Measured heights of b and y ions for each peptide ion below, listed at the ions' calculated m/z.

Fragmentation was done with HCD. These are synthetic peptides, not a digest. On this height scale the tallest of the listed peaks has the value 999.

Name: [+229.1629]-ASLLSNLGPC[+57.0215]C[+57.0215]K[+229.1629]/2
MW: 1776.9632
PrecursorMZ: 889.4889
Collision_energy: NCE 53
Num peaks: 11
301.207 689 b1
376.276 90 y1
388.239 999 b2
501.323 340 b3
536.306 60 y2
614.407 150 b4
696.337 20 y3
701.440 50 b5
793.390 20 y4
815.482 30 b6
850.411 20 y5

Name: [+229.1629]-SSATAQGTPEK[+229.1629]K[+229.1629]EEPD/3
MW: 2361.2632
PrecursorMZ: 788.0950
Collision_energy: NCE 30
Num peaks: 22
231.098 129 y2
317.202 129 b1
404.234 64 b2
475.271 129 b3
576.319 161 b4
602.353 419 y6++
647.356 193 b5
715.401 999 y8++
758.922 129 b11++
765.924 258 y9++
775.415 226 b6
794.435 258 y10++
832.436 129 b7
846.441 97 y5
858.464 97 y11++
933.484 322 b8
944.507 129 y13++
980.025 64 y14++
1023.541 161 y15++
1066.594 129 b14++
1159.579 97 b10
1429.794 129 y8

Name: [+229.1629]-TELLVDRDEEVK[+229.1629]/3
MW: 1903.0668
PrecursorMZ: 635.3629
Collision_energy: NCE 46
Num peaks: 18
331.218 230 b1
376.276 549 y1
460.260 999 b2
475.344 340 y2
502.782 170 y6++
528.816 40 b7++
560.296 20 y7++
573.345 999 b3
604.387 170 y3
609.830 20 y8++
650.851 40 b9++
686.429 699 b4
722.914 30 y10++
733.429 130 y4
785.497 160 b5
787.435 20 y11++
848.456 180 y5
900.524 180 b6

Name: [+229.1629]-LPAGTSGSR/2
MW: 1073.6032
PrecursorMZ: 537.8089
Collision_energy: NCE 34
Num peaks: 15
175.119 190 y1
319.172 20 y3
343.254 979 b1
366.685 60 y8++
406.204 20 y4
440.307 20 b2
511.344 50 b3
564.274 40 y6
568.366 40 b4
635.311 40 y7
669.413 50 b5
732.363 999 y8
756.445 40 b6
813.467 30 b7
900.499 50 b8

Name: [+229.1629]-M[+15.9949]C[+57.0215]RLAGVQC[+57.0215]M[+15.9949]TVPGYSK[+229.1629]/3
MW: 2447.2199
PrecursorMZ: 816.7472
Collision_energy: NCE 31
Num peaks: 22
376.276 40 y1
390.726 180 y5++
440.260 20 y6++
463.308 70 y2
581.307 30 b8++
626.371 40 y3
661.322 40 b9++
683.393 70 y4
734.840 50 b10++
780.445 999 y5
785.364 160 b11++
821.910 20 y13++
834.898 250 b12++
879.514 60 y6
911.935 10 b14++
980.561 30 y7
993.467 10 b15++
1033.548 20 b7
1036.518 20 y16++
1127.597 10 y8
1161.607 10 b8
1668.789 20 b12

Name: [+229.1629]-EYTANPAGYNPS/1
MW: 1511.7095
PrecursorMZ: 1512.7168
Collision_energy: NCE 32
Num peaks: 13
203.103 50 y2
317.146 30 y3
359.213 100 b1
522.276 140 b2
623.324 250 b3
694.361 340 b4
705.320 140 y7
808.404 999 b5
905.457 130 b6
976.494 270 b7
1033.515 280 b8
1196.578 230 b9
1310.621 370 b10

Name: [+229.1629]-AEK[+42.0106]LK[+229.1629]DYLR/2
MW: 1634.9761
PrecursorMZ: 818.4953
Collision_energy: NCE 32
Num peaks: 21
175.119 410 y1
288.203 40 y2
301.207 150 b1
430.250 150 b2
451.266 999 y3
566.293 80 y4
593.366 220 b6++
600.355 130 b3
603.874 150 y7++
668.395 30 y8++
674.897 110 b7++
713.440 90 b4
731.440 190 b8++
923.551 80 y5
1036.635 70 y6
1070.697 50 b5
1185.724 509 b6
1206.741 90 y7
1335.783 80 y8
1348.788 50 b7
1461.872 160 b8

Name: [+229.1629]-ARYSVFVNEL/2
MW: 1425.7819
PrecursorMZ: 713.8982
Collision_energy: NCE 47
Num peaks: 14
132.102 581 y1
301.207 436 b1
403.740 690 b5++
457.308 381 b2
477.274 999 b6++
526.808 145 b7++
583.830 145 b8++
620.372 145 b3
648.351 54 b9++
707.404 436 b4
806.472 672 b5
953.541 436 b6
1052.609 36 b7
1166.652 54 b8

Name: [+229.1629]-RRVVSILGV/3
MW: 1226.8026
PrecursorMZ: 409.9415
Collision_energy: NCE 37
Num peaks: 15
118.086 558 y1
175.108 511 y2
271.690 58 b2++
288.192 12 y3
321.224 35 b3++
370.758 116 b4++
386.271 35 b1
401.276 35 y4
414.274 999 b5++
470.816 662 b6++
527.358 244 b7++
555.869 197 b8++
740.509 12 b4
827.541 46 b5
940.625 46 b6

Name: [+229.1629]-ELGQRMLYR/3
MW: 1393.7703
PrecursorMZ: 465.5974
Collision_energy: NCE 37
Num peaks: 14
175.119 999 y1
338.182 340 y2
359.213 649 b1
369.708 40 y5++
407.243 490 b5++
451.266 420 y3
462.248 110 y7++
472.297 420 b2
472.763 290 b6++
518.790 599 y8++
529.318 909 b3
582.307 709 y4
610.837 320 b8++
657.377 210 b4

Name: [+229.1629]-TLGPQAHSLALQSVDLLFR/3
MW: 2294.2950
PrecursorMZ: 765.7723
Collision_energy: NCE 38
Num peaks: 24
175.119 220 y1
322.187 80 y2
331.218 100 b1
435.271 60 y3
444.302 140 b2
467.769 549 b7++
501.323 519 b3
511.285 999 b8++
548.355 589 y4
567.827 300 b9++
603.346 519 b10++
659.888 80 b11++
663.382 120 y5
726.435 629 b5
749.922 80 y13++
762.451 90 y6
797.472 999 b6
849.483 370 y7
874.481 70 b15++
977.541 310 y8
1090.625 290 y9
1161.663 420 y10
1274.747 230 y11
1361.779 280 y12

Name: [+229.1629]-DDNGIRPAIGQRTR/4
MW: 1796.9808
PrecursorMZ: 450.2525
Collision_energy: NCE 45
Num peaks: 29
175.119 559 y1
216.638 20 y3++
276.167 220 y2
280.667 10 y4++
309.178 50 y5++
345.197 380 b1
365.720 70 y6++
389.907 10 y10+++
401.238 140 y7++
408.914 20 y11+++
446.929 70 y12+++
449.764 420 y8++
450.740 210 b6++
460.224 999 b2
485.271 40 y13+++
499.267 90 b7++
508.281 10 b12+++
534.785 130 b8++
574.267 250 b3
591.327 20 b9++
617.348 70 y5
619.838 10 b10++
631.289 569 b4
669.889 10 y12++
730.432 40 y6
744.373 130 b5
801.469 30 y7
898.522 40 y8
997.526 10 b7

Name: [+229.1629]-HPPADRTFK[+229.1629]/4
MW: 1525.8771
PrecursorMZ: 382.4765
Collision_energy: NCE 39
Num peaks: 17
184.118 210 b1++
232.645 10 b2++
355.208 50 y7+++
367.229 949 b1
374.203 30 b5++
376.276 539 y1
390.750 330 y4++
448.264 80 y5++
464.282 30 b2
483.782 360 y6++
502.777 20 b7++
523.344 250 y2
532.309 999 y7++
580.835 70 y8++
624.392 310 y3
966.557 20 y6
1004.547 30 b7